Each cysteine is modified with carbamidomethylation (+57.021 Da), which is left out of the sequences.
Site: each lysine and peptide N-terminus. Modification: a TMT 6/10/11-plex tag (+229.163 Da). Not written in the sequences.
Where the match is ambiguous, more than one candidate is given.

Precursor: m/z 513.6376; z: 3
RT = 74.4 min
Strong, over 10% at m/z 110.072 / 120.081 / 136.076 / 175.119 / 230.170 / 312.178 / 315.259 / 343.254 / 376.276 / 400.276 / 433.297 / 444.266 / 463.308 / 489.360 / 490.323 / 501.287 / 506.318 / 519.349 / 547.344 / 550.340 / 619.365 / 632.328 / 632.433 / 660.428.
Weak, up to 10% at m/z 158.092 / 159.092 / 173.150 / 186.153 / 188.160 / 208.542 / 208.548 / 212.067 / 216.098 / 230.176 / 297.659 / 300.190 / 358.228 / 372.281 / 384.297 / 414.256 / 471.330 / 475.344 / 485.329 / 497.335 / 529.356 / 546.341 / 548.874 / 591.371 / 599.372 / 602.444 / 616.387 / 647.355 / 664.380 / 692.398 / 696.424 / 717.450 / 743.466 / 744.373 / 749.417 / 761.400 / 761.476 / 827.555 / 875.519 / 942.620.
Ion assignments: 376.276 [y1 +K] | 463.308 [y2 +S] | 550.340 [y3 +S] | 664.380 [y4 +N] | 343.254 [b1 +L] | 400.276 [b2 +G] | 547.344 [b3 +F] | 660.428 [b4 +I] | 761.476 [b5 +T] | 875.519 [b6 +N] | 647.355 [y4-NH3] | 761.400 [y5-NH3] | 743.466 [b5-H2O] | 315.259 [a1] | 372.281 [a2] | 519.349 [a3] | 632.433 [a4] | 216.098 [internal TN] | 120.081 [imm F] | 230.170 [intact tag]
Best match: LGFITNNSSK, probability 0.99
Modifications: only the fixed ones; Elemental formula: C63[13C]8H117N15[15N]2O20; Monoisotopic mass: 1537.8870 Da; Bonds covered: 9 of 9; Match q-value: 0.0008; Species: Homo sapiens; Observed mass: 1537.891 Da; Order taken from the database: none

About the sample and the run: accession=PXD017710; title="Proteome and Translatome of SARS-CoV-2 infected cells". Sample source (organism): Homo sapiens. Conditions of this sample: run type: fraction series; material: cells; fraction: 7. Digested with trypsin. Instrument = Q Exactive HF; fragmentation = HCD.